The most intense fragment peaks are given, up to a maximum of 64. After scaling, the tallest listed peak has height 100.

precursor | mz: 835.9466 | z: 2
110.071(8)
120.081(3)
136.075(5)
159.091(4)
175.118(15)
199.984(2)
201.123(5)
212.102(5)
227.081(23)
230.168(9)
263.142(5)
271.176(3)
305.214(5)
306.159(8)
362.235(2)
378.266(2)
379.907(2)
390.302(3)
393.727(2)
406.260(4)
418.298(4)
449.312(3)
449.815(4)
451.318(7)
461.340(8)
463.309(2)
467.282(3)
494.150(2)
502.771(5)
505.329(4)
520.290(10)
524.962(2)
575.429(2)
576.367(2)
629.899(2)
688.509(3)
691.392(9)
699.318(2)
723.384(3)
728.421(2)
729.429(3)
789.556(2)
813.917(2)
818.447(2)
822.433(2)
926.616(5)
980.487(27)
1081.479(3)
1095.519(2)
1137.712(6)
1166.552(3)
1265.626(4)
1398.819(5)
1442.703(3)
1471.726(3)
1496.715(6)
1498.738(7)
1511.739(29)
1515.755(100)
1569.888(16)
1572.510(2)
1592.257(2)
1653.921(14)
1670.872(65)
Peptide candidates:
* [+304.2071]-TVADMTVETMLR	99%
Modified residues: a TMTpro tag on the N-terminus
Elemental formula: C64[13C]7H124N16[15N]2O23S2
Precursor mass error: +5.0 ppm
Backbone bonds with an ion: 7 of 11
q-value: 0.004
Precursor neutral mass: 1669.879 Da
Order taken from the database: T6-E8, T9-L11
Assigned peaks:
precursor: 1670.872
y8: 980.487
y1: 175.118
y4: 520.290
b4: 691.392
whole tag: 305.214
y11: 1265.626
b2: 505.329
b1: 406.260
y10: 1166.552
y2-NH3: 271.176
a1: 378.266
b5: 822.433
y9: 1095.519
b3: 576.367

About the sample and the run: The proteins underwent trypsin digestion. Analysis was carried out on Orbitrap Exploris 480. Processing: isotope clusters collapsed and converted to charge 1; other peaks left as measured.